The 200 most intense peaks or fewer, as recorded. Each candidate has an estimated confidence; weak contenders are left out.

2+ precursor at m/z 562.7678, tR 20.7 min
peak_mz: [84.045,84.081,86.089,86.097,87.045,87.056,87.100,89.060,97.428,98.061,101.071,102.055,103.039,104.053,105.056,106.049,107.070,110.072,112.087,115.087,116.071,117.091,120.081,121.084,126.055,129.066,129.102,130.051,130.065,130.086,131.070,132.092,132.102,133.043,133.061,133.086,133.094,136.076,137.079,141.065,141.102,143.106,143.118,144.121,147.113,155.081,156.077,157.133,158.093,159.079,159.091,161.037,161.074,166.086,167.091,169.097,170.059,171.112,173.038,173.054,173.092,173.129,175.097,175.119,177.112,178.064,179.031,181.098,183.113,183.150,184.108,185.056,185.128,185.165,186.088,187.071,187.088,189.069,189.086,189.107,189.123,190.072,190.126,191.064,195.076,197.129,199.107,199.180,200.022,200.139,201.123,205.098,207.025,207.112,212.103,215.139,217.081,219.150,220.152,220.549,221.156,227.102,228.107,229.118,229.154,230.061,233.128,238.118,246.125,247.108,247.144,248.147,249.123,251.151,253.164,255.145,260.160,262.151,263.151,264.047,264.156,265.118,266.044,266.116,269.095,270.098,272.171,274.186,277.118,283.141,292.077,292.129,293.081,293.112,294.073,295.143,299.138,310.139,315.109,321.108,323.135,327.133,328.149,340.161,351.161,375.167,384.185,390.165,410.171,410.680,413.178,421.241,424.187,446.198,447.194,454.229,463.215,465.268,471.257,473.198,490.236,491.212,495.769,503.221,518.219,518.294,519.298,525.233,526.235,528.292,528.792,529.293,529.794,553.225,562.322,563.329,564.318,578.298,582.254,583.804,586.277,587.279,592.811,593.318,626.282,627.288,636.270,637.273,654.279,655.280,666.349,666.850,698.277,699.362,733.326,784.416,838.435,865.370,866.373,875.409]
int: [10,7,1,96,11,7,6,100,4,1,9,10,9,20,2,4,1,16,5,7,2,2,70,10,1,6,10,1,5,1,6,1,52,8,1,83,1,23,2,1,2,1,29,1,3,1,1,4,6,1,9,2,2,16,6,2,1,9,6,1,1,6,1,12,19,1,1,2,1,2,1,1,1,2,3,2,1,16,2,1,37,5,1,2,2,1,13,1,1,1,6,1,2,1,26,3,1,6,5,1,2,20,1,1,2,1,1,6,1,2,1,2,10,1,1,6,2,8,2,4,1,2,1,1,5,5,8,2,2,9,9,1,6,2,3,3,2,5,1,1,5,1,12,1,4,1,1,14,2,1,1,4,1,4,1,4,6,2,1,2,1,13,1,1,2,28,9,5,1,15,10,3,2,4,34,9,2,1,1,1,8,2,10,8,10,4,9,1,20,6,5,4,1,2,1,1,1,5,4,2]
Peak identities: 132.102 -> y(1), 189.123 -> y(2), 260.160 -> y(3), 471.257 -> y(5), 199.107 -> b(2), 328.149 -> b(3), 491.212 -> b(4), 654.279 -> b(5), 865.370 -> b(7), 454.229 -> y(5)-NH3, 181.098 -> b(2)-H2O, 310.139 -> b(3)-H2O, 473.198 -> b(4)-H2O, 636.270 -> b(5)-H2O, 171.112 -> a(2), 463.215 -> a(4), 626.282 -> a(5), 283.141 -> internal PNA, 340.161 -> internal PNAG, 375.167 -> internal YPN, 390.165 -> internal PEY, 424.187 -> internal YYP, 553.225 -> internal PEYY, 84.045 -> imm(E-H2O), 86.097 -> imm(L/I), 87.056 -> imm(N), 102.055 -> imm(E), 136.076 -> imm(Y), 87.100 -> imm(L/I) iso1, 137.079 -> imm(Y) iso1, 190.126 -> y(2) iso1, 627.288 -> a(5) iso1, 637.273 -> b(5)-H2O iso1, 655.280 -> b(5) iso1, 866.373 -> b(7) iso1
Candidate sequences:
#1 TPEYYPNAGL (0.99)
Mods: none; Molecular formula: C52H73N11O17; Calculated monoisotopic mass: 1123.5186 Da; Matched intensity: 29%; Bonds covered: 7 of 9; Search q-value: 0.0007; Protein: Apolipoprotein(a) (LPA, P08519); Taxon: Homo sapiens; Termini: one end was not made by the enzyme; Residues whose order the peaks leave open: T1-P2, P6-N7

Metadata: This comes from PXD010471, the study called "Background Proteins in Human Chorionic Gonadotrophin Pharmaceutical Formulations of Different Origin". The origin of the sample is Homo sapiens. The proteins had been digested by trypsin. The instrument in this experiment was Q Exactive; ions were fragmented by HCD.